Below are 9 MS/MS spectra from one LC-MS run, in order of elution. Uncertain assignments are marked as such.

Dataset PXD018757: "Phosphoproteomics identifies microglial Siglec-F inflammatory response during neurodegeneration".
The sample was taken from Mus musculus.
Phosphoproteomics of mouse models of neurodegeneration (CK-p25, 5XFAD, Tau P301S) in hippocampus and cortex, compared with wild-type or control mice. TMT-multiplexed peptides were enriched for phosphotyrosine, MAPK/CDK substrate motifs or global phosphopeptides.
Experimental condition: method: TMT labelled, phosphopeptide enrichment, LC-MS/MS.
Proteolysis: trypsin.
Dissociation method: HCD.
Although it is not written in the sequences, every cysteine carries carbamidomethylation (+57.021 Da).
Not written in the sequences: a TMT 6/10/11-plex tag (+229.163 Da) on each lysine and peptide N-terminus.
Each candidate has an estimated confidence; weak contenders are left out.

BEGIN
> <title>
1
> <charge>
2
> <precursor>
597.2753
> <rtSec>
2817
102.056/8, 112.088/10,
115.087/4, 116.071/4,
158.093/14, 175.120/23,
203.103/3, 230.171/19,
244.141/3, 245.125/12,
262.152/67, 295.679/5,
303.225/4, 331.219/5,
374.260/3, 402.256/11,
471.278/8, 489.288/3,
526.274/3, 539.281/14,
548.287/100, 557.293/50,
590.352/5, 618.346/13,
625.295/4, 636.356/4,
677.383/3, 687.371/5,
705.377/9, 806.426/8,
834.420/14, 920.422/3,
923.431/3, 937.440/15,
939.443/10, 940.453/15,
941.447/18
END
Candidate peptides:
* TAS[Phospho]FSESR - 60%
* TASFS[Phospho]ESR - 40%
Neutral mass: 1192.536 Da
Assignments under the best match: 102.06 [imm(E)] | 112.09 [imm(R-NH3)] | 158.09 [y1-NH3] | 175.12 [y1] | 230.17 [cleaved tag] | 244.14 [y2-H2O] | 245.13 [y2-NH3] | 262.15 [y2] | 303.23 [a1] | 331.22 [b1] | 374.26 [a2] | 402.26 [b2] | 471.28 [b3-H3PO4] | 548.29 [precursor-H3PO4^2+] | 618.35 [b4-H3PO4] | 625.30 [y5] | 705.38 [b5-H3PO4] | 834.42 [b6-H3PO4]

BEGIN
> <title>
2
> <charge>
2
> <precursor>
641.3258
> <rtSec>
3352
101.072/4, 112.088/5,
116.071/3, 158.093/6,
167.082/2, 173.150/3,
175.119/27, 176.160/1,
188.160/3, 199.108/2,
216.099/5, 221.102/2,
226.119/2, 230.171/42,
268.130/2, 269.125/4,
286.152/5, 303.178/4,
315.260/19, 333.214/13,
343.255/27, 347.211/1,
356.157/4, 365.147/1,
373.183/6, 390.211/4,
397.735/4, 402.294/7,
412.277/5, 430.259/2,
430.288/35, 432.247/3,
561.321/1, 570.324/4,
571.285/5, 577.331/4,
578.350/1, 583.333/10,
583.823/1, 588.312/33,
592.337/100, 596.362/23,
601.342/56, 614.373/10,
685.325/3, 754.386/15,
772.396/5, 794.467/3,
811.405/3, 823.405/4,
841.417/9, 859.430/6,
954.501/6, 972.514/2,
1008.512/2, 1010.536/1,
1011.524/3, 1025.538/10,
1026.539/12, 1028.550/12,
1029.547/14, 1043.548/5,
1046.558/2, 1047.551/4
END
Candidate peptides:
* LSPS[Phospho]PTSQR - 90%
* LS[Phospho]PSPTSQR - 5%
Mods: phosphorylation on S4
Calculated monoisotopic mass: 1280.6329 Da
Neutral mass: 1280.637 Da
Assignments under the best match: 101.07 [imm(Q)] | 112.09 [imm(R-NH3)] | 158.09 [y1-NH3] | 175.12 [y1] | 199.11 [int PT] | 216.10 [int SQ] | 230.17 [cleaved tag] | 286.15 [y2-NH3] | 303.18 [y2] | 315.26 [a1] | 343.26 [b1] | 373.18 [y3-NH3] | 390.21 [y3] | 402.29 [a2] | 412.28 [b2-H2O] | 430.29 [b2] | 571.29 [y5-NH3] | 588.31 [y5] | 592.34 [precursor-H3PO4^2+] | 596.36 [b4-H3PO4] | 754.39 [y7-H3PO4] | 794.47 [b6-H3PO4] | 841.42 [y8-H3PO4]

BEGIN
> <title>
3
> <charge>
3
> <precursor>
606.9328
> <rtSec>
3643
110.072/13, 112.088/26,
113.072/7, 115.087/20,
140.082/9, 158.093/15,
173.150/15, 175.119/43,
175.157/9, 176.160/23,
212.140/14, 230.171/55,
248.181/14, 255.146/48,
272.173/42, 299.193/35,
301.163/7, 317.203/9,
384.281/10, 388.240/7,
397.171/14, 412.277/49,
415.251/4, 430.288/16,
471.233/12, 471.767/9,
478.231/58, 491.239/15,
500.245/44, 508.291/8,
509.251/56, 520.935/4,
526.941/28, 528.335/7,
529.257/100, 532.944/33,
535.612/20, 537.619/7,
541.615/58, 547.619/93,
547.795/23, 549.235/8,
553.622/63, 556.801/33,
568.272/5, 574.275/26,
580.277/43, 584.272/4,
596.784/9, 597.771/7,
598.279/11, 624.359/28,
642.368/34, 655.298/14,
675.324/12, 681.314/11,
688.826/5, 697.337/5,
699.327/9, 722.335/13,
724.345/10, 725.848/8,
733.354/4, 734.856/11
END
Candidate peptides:
* S[Phospho]LPDSGRTS[Phospho]PCPR - 95%
Mods: phosphorylation on S1 and phosphorylation on S9
Calculated monoisotopic mass: 1817.7736 Da
Neutral mass: 1817.777 Da
Assignments: 112.09 [imm(R-NH3)] | 158.09 [y1-NH3] | 175.12 [y1] | 230.17 [cleaved tag] | 255.15 [y2-NH3] | 272.17 [y2] | 301.16 [int SGR] | 397.17 [b1] | 412.28 [b2-H3PO4] | 500.25 [y9-H3PO4^2+] | 529.26 [y4] | 549.24 [y9^2+] | 574.28 [precursor-H3PO4^3+] | 596.78 [b9-H3PO4^2+] | 598.28 [y5-H3PO4] | 624.36 [b4-H3PO4] | 699.33 [y6-H3PO4] | 722.34 [b4]

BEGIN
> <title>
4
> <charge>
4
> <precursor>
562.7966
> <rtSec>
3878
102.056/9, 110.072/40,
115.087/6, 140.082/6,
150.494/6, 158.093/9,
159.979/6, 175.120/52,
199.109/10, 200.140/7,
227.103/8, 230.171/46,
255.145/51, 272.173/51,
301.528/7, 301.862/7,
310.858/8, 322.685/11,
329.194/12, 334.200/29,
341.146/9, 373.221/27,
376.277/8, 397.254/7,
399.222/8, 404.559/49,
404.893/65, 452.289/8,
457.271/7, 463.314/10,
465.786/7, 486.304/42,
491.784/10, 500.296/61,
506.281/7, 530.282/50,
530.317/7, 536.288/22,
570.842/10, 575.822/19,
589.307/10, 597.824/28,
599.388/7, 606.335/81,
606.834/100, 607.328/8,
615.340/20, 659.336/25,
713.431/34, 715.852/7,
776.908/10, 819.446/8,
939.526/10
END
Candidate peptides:
* RRPGPHS[Phospho]PDPENLLTPR - 99%
Mods: phosphorylation on S7
Calculated monoisotopic mass: 2247.1477 Da
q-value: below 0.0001
Neutral mass: 2247.157 Da
Assignments: 102.06 [imm(E)] | 110.07 [imm(H)] | 158.09 [y1-NH3] | 175.12 [y1] | 199.11 [int TP] | 227.10 [int PE] | 230.17 [cleaved tag] | 255.15 [y2-NH3] | 272.17 [y2] | 310.86 [b6^3+] | 341.15 [int PEN] | 373.22 [y3] | 397.25 [b5^2+] | 457.27 [b6-NH3^2+] | 465.79 [b6^2+] | 486.30 [y4] | 500.30 [b7-H3PO4^2+] | 599.39 [y5] | 606.34 [b9-H3PO4^2+] | 606.83 [b9-H3PO4^2+ 13C] | 713.43 [y6] | 939.53 [y8]

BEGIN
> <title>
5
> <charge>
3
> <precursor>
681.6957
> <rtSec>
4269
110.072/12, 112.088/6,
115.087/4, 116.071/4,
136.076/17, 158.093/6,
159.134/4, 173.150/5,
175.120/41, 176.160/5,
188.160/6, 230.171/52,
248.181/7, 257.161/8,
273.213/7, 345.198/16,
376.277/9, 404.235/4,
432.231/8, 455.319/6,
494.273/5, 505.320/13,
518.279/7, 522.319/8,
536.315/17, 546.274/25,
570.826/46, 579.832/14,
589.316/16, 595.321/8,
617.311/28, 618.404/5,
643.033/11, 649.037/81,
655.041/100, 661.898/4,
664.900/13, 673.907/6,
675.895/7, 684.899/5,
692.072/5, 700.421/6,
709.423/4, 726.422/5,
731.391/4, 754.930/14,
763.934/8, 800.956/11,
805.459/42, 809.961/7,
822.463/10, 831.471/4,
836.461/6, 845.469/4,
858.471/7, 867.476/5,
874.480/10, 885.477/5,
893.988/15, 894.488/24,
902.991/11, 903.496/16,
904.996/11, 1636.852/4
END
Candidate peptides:
* DSNAPKS[Phospho]PLTGYVR - 99%
Mods: phosphorylation on S7
Calculated monoisotopic mass: 2042.0604 Da
Neutral mass: 2042.065 Da
Assignments: 112.09 [imm(R-NH3)] | 136.08 [imm(Y)] | 158.09 [y1-NH3] | 175.12 [y1] | 230.17 [cleaved tag] | 257.16 [y2-NH3] | 345.20 [b1] | 404.24 [a2] | 432.23 [b2] | 455.32 [int PK] | 494.27 [y4] | 518.28 [a3] | 536.32 [b6^2+] | 546.27 [b3] | 570.83 [b7-H3PO4^2+] | 589.32 [a4] | 595.32 [y5] | 617.31 [b4] | 649.04 [precursor-H3PO4^3+] | 664.90 [y10-H3PO4^2+] | 675.90 [b9-H3PO4^2+] | 700.42 [y11-H3PO4^2+] | 726.42 [b10-H3PO4^2+] | 754.93 [b11-H3PO4^2+] | 800.96 [y13-H3PO4^2+] | 805.46 [y7] | 836.46 [b12-H3PO4^2+] | 874.48 [y8-H3PO4]

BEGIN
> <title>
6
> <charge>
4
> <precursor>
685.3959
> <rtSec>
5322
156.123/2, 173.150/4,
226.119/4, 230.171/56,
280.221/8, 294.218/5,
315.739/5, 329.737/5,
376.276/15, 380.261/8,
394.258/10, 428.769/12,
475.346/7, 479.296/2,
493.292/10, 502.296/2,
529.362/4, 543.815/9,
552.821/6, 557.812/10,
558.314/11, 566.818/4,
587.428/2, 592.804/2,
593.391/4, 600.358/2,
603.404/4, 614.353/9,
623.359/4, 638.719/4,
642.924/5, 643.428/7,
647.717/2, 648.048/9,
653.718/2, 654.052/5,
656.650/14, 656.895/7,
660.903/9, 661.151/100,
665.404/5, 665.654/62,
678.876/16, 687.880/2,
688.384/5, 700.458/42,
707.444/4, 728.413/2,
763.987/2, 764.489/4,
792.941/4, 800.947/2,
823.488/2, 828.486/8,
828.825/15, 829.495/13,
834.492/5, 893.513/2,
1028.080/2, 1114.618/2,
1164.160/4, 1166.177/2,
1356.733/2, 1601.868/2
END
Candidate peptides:
* KAES[Phospho]EELEVQKPQVK - 99%
Mods: phosphorylation on S4
Calculated monoisotopic mass: 2737.5438 Da
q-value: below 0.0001
Neutral mass: 2737.554 Da
Assignments: 230.17 [cleaved tag] | 294.22 [b1^2+] | 329.74 [b2^2+] | 376.28 [y1] | 394.26 [b3^2+] | 428.77 [b4-H3PO4^2+] | 475.35 [y2] | 493.29 [b5-H3PO4^2+] | 529.36 [y5^2+] | 557.81 [b6-H3PO4^2+] | 558.31 [b6-H3PO4^2+ 13C] | 587.43 [b1] | 593.39 [y6^2+] | 603.40 [y3] | 614.35 [b7-H3PO4^2+] | 642.92 [y7^2+] | 643.43 [y7^2+ 13C] | 660.90 [precursor-H3PO4^4+] | 678.88 [b8-H3PO4^2+] | 700.46 [y4] | 707.44 [y8^2+] | 728.41 [b9-H3PO4^2+] | 763.99 [y9^2+] | 1114.62 [b6-H3PO4] | 1356.73 [b8-H3PO4]

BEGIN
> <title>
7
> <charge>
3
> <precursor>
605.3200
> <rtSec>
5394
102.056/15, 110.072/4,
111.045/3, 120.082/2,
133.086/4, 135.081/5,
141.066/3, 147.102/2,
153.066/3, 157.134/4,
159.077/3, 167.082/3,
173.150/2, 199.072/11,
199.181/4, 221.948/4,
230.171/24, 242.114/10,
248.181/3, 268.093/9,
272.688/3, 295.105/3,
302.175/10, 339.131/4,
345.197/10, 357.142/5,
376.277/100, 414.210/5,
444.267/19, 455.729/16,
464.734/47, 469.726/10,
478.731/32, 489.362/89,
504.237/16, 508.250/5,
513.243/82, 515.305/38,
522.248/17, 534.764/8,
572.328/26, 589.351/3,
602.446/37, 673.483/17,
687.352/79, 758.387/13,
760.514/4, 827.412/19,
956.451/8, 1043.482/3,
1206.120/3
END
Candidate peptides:
* DVAGDAS[Phospho]ESALLK - 99%
Mods: phosphorylation on S7
Calculated monoisotopic mass: 1812.9276 Da
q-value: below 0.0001
Neutral mass: 1812.938 Da
Assignments: 102.06 [imm(E)] | 141.07 [int SA-H2O] | 159.08 [int SA] | 230.17 [cleaved tag] | 345.20 [b1] | 376.28 [y1] | 444.27 [b2] | 489.36 [y2] | 515.31 [b3] | 572.33 [b4] | 602.45 [y3] | 673.48 [y4] | 687.35 [b5] | 758.39 [b6] | 760.51 [y5] | 827.41 [b7-H3PO4] | 956.45 [b8-H3PO4] | 1043.48 [b9-H3PO4]

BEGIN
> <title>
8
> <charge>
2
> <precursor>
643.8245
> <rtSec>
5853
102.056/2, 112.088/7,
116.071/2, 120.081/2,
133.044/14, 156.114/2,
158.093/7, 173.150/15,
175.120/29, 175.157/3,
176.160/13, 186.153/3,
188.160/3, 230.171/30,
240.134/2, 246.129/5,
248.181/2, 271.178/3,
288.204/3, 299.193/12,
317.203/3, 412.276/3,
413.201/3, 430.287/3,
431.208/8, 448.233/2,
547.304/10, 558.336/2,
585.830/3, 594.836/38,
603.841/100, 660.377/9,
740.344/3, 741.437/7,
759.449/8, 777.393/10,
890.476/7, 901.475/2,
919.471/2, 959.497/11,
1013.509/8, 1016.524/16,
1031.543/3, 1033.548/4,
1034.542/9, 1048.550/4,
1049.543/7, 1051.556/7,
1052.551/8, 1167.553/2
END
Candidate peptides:
* S[Phospho]LTEVCLR - 95%
Mods: phosphorylation on S1
Calculated monoisotopic mass: 1285.6304 Da
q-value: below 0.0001
Neutral mass: 1285.634 Da
Assignments: 102.06 [imm(E)] | 112.09 [imm(R-NH3)] | 133.04 [imm(C(cam))] | 158.09 [y1-NH3] | 175.12 [y1] | 230.17 [cleaved tag] | 271.18 [y2-NH3] | 288.20 [y2] | 412.28 [b2-H3PO4] | 431.21 [y3-NH3] | 448.23 [y3] | 547.30 [y4] | 594.84 [precursor-H3PO4^2+] | 740.34 [b4] | 741.44 [b5-H3PO4] | 777.39 [y6] | 890.48 [y7] | 901.48 [b6-H3PO4]

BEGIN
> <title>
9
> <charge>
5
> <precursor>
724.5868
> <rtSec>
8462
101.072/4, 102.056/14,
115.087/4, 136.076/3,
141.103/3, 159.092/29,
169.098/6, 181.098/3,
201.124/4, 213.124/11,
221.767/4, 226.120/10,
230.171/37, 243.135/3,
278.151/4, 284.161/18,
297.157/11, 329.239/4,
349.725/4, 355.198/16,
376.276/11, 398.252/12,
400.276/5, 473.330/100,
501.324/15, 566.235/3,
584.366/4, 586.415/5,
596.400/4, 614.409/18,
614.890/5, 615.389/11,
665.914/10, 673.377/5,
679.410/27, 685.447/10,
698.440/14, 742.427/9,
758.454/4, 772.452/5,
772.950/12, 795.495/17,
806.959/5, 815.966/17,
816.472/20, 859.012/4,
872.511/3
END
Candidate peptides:
* VATLAEGKEWSLESS[Phospho]PAQNWTPPQPK - 45%
* VATLAEGKEWSLESSPAQNWT[Phospho]PPQPK - 40%
* VATLAEGKEWSLES[Phospho]SPAQNWTPPQPK - 10%
Neutral mass: 3617.898 Da
Assignments under the best match: 101.07 [imm(Q)] | 102.06 [imm(E)] | 141.10 [int PA-CO] | 159.09 [imm(W)] | 169.10 [int PA] | 201.12 [int SL] | 226.12 [int PQ] | 230.17 [cleaved tag] | 243.14 [int LE] | 297.16 [int PAQ] | 329.24 [b1] | 349.73 [y4^2+] | 376.28 [y1] | 398.25 [y5^2+] | 400.28 [b2] | 473.33 [y2] | 501.32 [b3] | 584.37 [y3-NH3] | 586.42 [a4] | 596.40 [b4-H2O] | 614.41 [b4] | 614.89 [b8^2+] | 673.38 [int EGKE] | 679.41 [b9^2+] | 685.45 [b5] | 698.44 [y4] | 772.45 [b10^2+] | 795.50 [y5] | 806.96 [b11-H2O^2+] | 815.97 [b11^2+] | 816.47 [b11^2+ 13C] | 872.51 [b12^2+]